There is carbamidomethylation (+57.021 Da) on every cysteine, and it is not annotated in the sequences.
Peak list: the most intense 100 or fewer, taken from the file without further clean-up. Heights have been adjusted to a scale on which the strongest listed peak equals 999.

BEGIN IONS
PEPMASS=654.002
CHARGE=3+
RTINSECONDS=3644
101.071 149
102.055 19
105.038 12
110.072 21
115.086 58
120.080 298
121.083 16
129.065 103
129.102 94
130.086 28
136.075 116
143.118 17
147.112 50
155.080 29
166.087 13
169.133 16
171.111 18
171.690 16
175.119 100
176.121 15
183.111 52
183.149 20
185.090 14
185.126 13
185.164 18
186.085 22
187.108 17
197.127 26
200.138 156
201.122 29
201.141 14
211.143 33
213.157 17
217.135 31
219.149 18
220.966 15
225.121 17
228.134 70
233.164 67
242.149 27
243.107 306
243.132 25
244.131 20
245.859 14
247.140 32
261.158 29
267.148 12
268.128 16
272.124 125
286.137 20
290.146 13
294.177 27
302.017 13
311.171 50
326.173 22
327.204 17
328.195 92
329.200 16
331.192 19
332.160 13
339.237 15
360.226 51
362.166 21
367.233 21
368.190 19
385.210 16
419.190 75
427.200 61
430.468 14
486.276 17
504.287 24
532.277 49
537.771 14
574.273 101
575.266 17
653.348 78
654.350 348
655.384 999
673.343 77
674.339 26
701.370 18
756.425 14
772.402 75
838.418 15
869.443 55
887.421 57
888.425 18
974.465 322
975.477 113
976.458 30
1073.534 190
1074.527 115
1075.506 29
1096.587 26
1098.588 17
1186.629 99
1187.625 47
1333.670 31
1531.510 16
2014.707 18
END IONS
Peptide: GANIGDVFLVSDVVFHDR [99%]
PTMs: none | Calculated monoisotopic mass: 1958.9850 Da | Explained intensity: 48% | Backbone bonds with an ion: 13 of 17 | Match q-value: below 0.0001 | Observed mass: 1958.984 Da
Peak annotations:
175.119  y1
290.146  y2
427.200  y3
574.273  y4
673.343  y5
772.402  y6
887.421  y7
974.465  y8
1073.534  y9
1186.629  y10
1333.670  y11
129.065  b2
243.107  b3
869.443  b9-H2O
101.071  a2
143.118  internal-IG-CO
171.111  internal-IG
186.085  internal-AN
187.108  internal-VS
200.138  internal-NI-CO
228.134  internal-NI
233.164  internal-FL-CO
261.158  internal-FL
272.124  internal-GDV
286.137  internal-IGD
360.226  internal-VFL
419.190  internal-GDVF
110.072  imm H
120.080  imm F
121.083  imm F iso1
176.121  y1 iso1
201.141  internal-NI-CO iso1
888.425  y7 iso1
975.477  y8 iso1
1187.625  y10 iso1

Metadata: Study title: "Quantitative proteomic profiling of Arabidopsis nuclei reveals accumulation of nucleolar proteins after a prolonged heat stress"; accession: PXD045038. The sample analysed here came from Arabidopsis thaliana. The study asks how heat stress changes the nuclear proteome of Arabidopsis seedlings. Nuclei were isolated from 15-day-old Col-0 seedlings at 22 °C, after 37 °C for 4 h or 24 h, and after 24 h recovery at 22 °C, with three biological replicates each, and analysed by label-free quantification. Digest: trypsin. Spectra from Q Exactive Plus.